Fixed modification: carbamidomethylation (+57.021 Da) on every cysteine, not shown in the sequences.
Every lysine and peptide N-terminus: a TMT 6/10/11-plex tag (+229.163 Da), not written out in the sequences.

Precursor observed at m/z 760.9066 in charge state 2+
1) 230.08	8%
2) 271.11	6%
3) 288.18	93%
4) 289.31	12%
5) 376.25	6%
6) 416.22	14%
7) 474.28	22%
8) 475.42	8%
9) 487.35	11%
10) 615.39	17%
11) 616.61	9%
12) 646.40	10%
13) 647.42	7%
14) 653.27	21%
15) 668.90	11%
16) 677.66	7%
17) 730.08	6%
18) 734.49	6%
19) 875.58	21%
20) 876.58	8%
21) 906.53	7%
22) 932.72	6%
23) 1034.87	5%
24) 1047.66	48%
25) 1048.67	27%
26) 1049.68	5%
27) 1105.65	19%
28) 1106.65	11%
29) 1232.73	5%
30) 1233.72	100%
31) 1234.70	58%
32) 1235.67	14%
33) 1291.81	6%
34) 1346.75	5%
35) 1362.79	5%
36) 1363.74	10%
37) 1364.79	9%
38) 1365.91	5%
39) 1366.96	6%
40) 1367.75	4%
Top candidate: WAQFIGDADLR, near certain
Modified residues: only the fixed ones
Monoisotopic mass: 1519.7986 Da
Explained intensity: 76%
Bonds covered: 8 of 10
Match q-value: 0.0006
Observed mass: 1519.799 Da
Residues the ladder does not order: F4-I5, A8-D9
Annotated peaks:
1) 230.08	8% ?
2) 271.11	6% y2-NH3
3) 288.18	93% y2
4) 289.31	12% ?
5) 376.25	6% ?
6) 416.22	14% b1
7) 474.28	22% y4
8) 475.42	8% y4 M+1
9) 487.35	11% b2
10) 615.39	17% b3
11) 616.61	9% ?
12) 646.40	10% y6
13) 647.42	7% ?
14) 653.27	21% ?
15) 668.90	11% ?
16) 677.66	7% ?
17) 730.08	6% ?
18) 734.49	6% a4
19) 875.58	21% b5
20) 876.58	8% b5 M+1
21) 906.53	7% y8
22) 932.72	6% b6
23) 1034.87	5% ?
24) 1047.66	48% b7
25) 1048.67	27% b7 M+1
26) 1049.68	5% ?
27) 1105.65	19% y10
28) 1106.65	11% y10 M+1
29) 1232.73	5% ?
30) 1233.72	100% b9
31) 1234.70	58% b9 M+1
32) 1235.67	14% ?
33) 1291.81	6% ?
34) 1346.75	5% b10
35) 1362.79	5% ?
36) 1363.74	10% ?
37) 1364.79	9% ?
38) 1365.91	5% ?
39) 1366.96	6% ?
40) 1367.75	4% ?

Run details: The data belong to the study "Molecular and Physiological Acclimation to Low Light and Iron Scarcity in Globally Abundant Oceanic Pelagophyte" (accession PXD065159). Source organism: Pelagomonas calceolata. Experimental condition: strain: CCMP1756; material: cells; medium: Aquil synthetic seawater; mixed conditions: iron replete, deplete and resupply at high and low light, day and night, plus pooled reference; fraction: 4. The enzyme used for digestion was trypsin. Acquired on LTQ Orbitrap Velos with CID. Fragment tolerance: 0.5 m/z.